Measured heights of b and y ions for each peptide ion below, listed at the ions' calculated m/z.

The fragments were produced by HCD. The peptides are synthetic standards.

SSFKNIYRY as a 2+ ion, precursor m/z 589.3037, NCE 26
856.47(285) "y6"
728.37(999) "y5"
614.33(285) "y4"
545.79(285) "y8 2+"
502.27(571) "y7 2+"
501.25(285) "y3"
498.77(285) "b8 2+"
428.74(285) "y6 2+"

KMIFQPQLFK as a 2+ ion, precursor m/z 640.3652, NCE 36
1151.63(167) "y9"
1020.59(285) "y8"
907.50(250) "y7"
873.47(107) "b7"
648.35(178) "b5"
632.38(999) "y5"
520.30(36) "b4"
407.27(167) "y3"
373.23(131) "b3"
294.18(214) "y2"
260.14(95) "b2"
147.11(309) "y1"

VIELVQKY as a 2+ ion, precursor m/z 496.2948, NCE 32
892.51(230) "y7"
779.43(999) "y6"
650.39(390) "y5"
537.30(290) "y4"
455.29(130) "b4"
438.23(330) "y3"
342.20(529) "b3"
310.18(719) "y2"
269.16(30) "y4 2+"
213.16(789) "b2"
182.08(380) "y1"

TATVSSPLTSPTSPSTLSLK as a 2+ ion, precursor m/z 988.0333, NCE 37
1602.86(90) "y16"
1515.83(79) "y15"
1428.79(427) "y14"
1331.74(79) "y13"
1218.66(314) "y12"
1117.61(517) "y11"
1030.58(954) "y10"
933.53(79) "y9"
832.48(314) "y8"
745.45(999) "y7"
561.36(101) "y5"
547.27(45) "b6"
515.79(45) "y10 2+"
460.31(123) "y4"
460.24(45) "b5"
373.21(56) "b4"
347.23(236) "y3"
274.14(494) "b3"
260.20(56) "y2"
173.09(483) "b2"
147.11(123) "y1"

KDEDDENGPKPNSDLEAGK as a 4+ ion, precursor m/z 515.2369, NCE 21
827.86(170) "b15 2+"
771.32(999) "b14 2+"
732.27(360) "b6"
719.36(60) "y7"
713.81(190) "b13 2+"
670.29(230) "b12 2+"
663.84(799) "y13 2+"
632.33(240) "y6"
613.27(80) "b11 2+"
606.81(809) "y12 2+"
603.23(500) "b5"
578.30(609) "y11 2+"
564.74(90) "b10 2+"
517.30(799) "y5"
488.20(150) "b4"
476.21(50) "b13 3+"
452.17(250) "b8 2+"
442.89(150) "y13 3+"
423.66(180) "b7 2+"
404.21(789) "y4"
385.87(60) "y11 3+"
373.17(50) "b3"
366.64(140) "b6 2+"
360.18(80) "y7 2+"
275.17(490) "y3"
259.15(220) "y5 2+"
204.13(90) "y2"
147.11(80) "y1"

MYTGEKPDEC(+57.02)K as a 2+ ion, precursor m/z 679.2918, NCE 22
1226.54(140) "y10"
1211.47(170) "b10"
1063.47(599) "y9"
1051.44(410) "b9"
962.42(300) "y8"
922.40(420) "b8"
905.40(90) "y7"
776.36(200) "y6"
710.32(90) "b6"
648.27(509) "y5"
613.77(380) "y10 2+"
582.22(200) "b5"
551.21(100) "y4"
532.24(999) "y9 2+"
481.72(100) "y8 2+"
436.19(350) "y3"
396.16(170) "b3"
307.14(500) "y2"
295.11(350) "b2"
147.11(160) "y1"

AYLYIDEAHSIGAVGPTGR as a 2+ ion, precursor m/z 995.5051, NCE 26
1642.82(60) "y16"
1560.77(50) "b15"
1503.75(360) "b14"
1479.76(230) "y15"
1404.68(90) "b13"
1366.67(619) "y14"
1333.64(160) "b12"
1276.62(290) "b11"
1251.64(360) "y13"
1163.54(290) "b10"
1122.60(420) "y12"
1076.50(400) "b9"
1051.56(959) "y11"
959.99(40) "y18 2+"
939.45(190) "b8"
914.51(919) "y10"
878.45(509) "y17 2+"
868.41(140) "b7"
827.47(370) "y9"
821.91(789) "y16 2+"
740.38(380) "y15 2+"
739.37(160) "b6"
714.39(999) "y8"
683.84(200) "y14 2+"
657.37(140) "y7"
626.33(40) "y13 2+"
624.34(180) "b5"
586.33(250) "y6"
511.26(400) "b4"
487.26(849) "y5"
430.24(180) "y4"
348.19(549) "b3"
235.11(240) "b2"
232.14(40) "y2"
175.12(40) "y1"

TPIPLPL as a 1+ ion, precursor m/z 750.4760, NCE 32
552.38(40) "y5"
522.33(160) "b5"
439.29(210) "y4"
409.24(150) "b4"
312.19(220) "b3"
229.15(999) "y2"
199.11(60) "b2"

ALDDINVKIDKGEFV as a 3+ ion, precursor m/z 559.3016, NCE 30
1148.63(30) "y10"
1034.59(30) "y9"
935.52(120) "y8"
807.42(70) "y7"
802.93(120) "y14 2+"
746.39(999) "y13 2+"
694.34(50) "y6"
688.87(150) "y12 2+"
631.36(140) "y11 2+"
579.31(30) "y5"
574.82(70) "y10 2+"
468.26(20) "y8 2+"
300.16(20) "b3"
265.15(120) "y2"
185.13(210) "b2"
118.09(20) "y1"

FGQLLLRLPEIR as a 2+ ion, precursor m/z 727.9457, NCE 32
1280.77(90) "b11"
1167.69(689) "b10"
941.59(70) "b8"
896.57(20) "y7"
828.51(80) "b7"
783.48(10) "y6"
672.41(10) "b6"
654.41(20) "y11 2+"
627.38(110) "y5"
625.90(10) "y10 2+"
584.35(10) "b10 2+"
561.87(10) "y9 2+"
559.32(30) "b5"
514.30(120) "y4"
505.33(20) "y8 2+"
446.24(70) "b4"
333.16(170) "b3"
288.20(999) "y2"
205.10(30) "b2"
175.12(250) "y1"

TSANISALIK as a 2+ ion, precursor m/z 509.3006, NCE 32
916.55(250) "y9"
829.51(999) "y8"
758.48(769) "y7"
645.32(10) "b7"
644.43(500) "y6"
531.35(969) "y5"
487.25(50) "b5"
458.78(10) "y9 2+"
444.32(220) "y4"
379.74(20) "y7 2+"
374.17(150) "b4"
373.28(190) "y3"
260.20(250) "y2"
260.12(60) "b3"
189.09(719) "b2"
147.11(270) "y1"

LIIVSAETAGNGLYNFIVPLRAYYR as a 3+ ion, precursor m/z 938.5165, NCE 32
1294.19(60) "y23 2+"
1237.65(120) "y22 2+"
1188.11(250) "y21 2+"
1144.59(90) "y20 2+"
1109.08(110) "y19 2+"
1044.55(150) "y18 2+"
1037.59(20) "y8"
994.03(90) "y17 2+"
958.51(150) "y16 2+"
938.52(999) "y7"
930.00(30) "y15 2+"
872.98(869) "y14 2+"
844.47(50) "y13 2+"
787.93(40) "y12 2+"
706.40(30) "y11 2+"
649.37(10) "y10 2+"
572.28(20) "y4"
519.30(30) "y8 2+"
469.76(60) "y7 2+"
439.33(30) "b4"
340.26(240) "b3"
338.18(20) "y2"
227.18(470) "b2"
175.12(110) "y1"

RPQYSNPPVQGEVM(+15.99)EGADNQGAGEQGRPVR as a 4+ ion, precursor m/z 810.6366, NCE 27
1452.72(20) "b13"
1353.65(50) "b12"
1268.65(10) "y12"
1224.61(20) "b11"
1200.04(100) "b23 2+"
1199.06(90) "y23 2+"
1167.59(100) "b10"
1150.54(70) "y22 2+"
1101.00(230) "y21 2+"
1039.53(210) "b9"
1036.97(440) "y20 2+"
1028.48(40) "y29 3+"
1008.46(80) "y19 2+"
943.94(210) "y18 2+"
894.41(480) "y17 2+"
864.90(20) "b15 2+"
843.41(20) "b7"
832.06(490) "y24 3+"
820.89(280) "y16 2+"
800.38(50) "b14 2+"
799.71(20) "y23 3+"
756.37(390) "y15 2+"
746.36(999) "b6"
734.34(70) "y21 3+"
727.86(90) "y14 2+"
726.87(70) "b13 2+"
692.34(90) "y13 2+"
691.65(30) "y20 3+"
677.33(140) "b12 2+"
634.83(130) "y12 2+"
632.32(30) "b5"
629.63(90) "y18 3+"
612.81(100) "b11 2+"
596.61(70) "y17 3+"
584.30(100) "b10 2+"
577.80(10) "y11 2+"
545.28(20) "b4"
520.27(90) "b9 2+"
513.78(20) "y10 2+"
470.74(140) "b8 2+"
422.21(170) "b7 2+"
382.22(20) "b3"
373.68(50) "b6 2+"
371.24(10) "y3"
254.16(20) "b2"

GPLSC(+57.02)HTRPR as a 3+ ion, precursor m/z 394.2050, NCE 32
666.38(30) "y5"
562.29(40) "y9 2+"
529.32(40) "y4"
513.77(999) "y8 2+"
457.22(979) "y7 2+"
413.71(140) "y6 2+"
333.69(80) "y5 2+"
272.17(120) "y2"
268.17(10) "b3"
265.16(10) "y4 2+"
175.12(70) "y1"
155.08(290) "b2"